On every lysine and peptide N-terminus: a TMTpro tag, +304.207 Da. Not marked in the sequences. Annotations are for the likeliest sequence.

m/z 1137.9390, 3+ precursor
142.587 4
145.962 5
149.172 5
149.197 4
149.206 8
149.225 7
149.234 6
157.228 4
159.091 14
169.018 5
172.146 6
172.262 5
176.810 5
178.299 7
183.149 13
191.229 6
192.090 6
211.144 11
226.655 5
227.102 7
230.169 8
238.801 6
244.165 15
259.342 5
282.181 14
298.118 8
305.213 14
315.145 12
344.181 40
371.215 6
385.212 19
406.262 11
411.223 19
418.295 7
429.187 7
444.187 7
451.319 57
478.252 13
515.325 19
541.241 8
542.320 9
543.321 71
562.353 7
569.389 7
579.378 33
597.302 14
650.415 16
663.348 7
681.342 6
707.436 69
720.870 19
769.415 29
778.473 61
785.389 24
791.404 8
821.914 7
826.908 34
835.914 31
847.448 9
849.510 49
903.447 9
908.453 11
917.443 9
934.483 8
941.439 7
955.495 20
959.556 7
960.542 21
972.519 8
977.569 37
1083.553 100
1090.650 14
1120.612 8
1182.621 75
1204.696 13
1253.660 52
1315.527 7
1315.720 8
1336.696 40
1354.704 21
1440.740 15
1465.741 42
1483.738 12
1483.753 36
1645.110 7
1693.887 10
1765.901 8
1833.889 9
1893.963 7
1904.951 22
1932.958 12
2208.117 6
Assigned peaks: 1083.553 -> b6, 1182.621 -> b7, 543.321 -> b2, 707.436 -> y4, 778.473 -> y5, 451.319 -> y1, 1253.660 -> b8, 849.510 -> y6, 1465.741 -> b10-H2O, 1336.696 -> b9-H2O, 977.569 -> y7, 1483.753 -> b10, 579.378 -> y2, 769.415 -> b4, 960.542 -> y7-NH3, 1354.704 -> b9, 955.495 -> b5, 411.223 -> int. EPIA, 515.325 -> a2, 385.212 -> b4^2, 650.415 -> y3, 159.091 -> immonium W, 305.213 -> intact tag, 282.181 -> int. PIA, 1090.650 -> y8, 597.302 -> int. PIAEW, 183.149 -> int. PI-CO, 478.252 -> b5^2, 1204.696 -> y9, 315.145 -> int. WQ, 406.262 -> b1, 211.144 -> int. PI, 1693.887 -> b12, 847.448 -> b12^2, 1315.720 -> y10-NH3, 541.241 -> int. PEWQ, 562.353 -> y2-NH3, 429.187 -> int. WQN, 1893.963 -> b14, 227.102 -> int. PE, 444.187 -> int. EWQ, 2208.117 -> b16
Sequence: THPEWQVATEPIAEWQNIQAAGAQK
Estimated confidence: very strong, 99%
Modified residues: only the fixed ones; Theoretical neutral mass: 3410.7868 Da; Precursor mass error: +2.4 ppm; Matched intensity: 69%; Backbone bonds with an ion: 20 of 24; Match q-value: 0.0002; Taxon: Mus musculus; Order not fixed by the main ion series: P3-E4, P11-I12, A13-E14, W15-Q16

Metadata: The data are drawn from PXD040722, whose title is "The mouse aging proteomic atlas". The sample material stems from Mus musculus. Sample details: strain: C57BL/6J; genotype: wild type; mixed in run: ages 6, 15, 24 and 30 months. Peptides were produced with trypsin as the protease. Measurements were performed with Orbitrap Fusion Lumos as the instrument.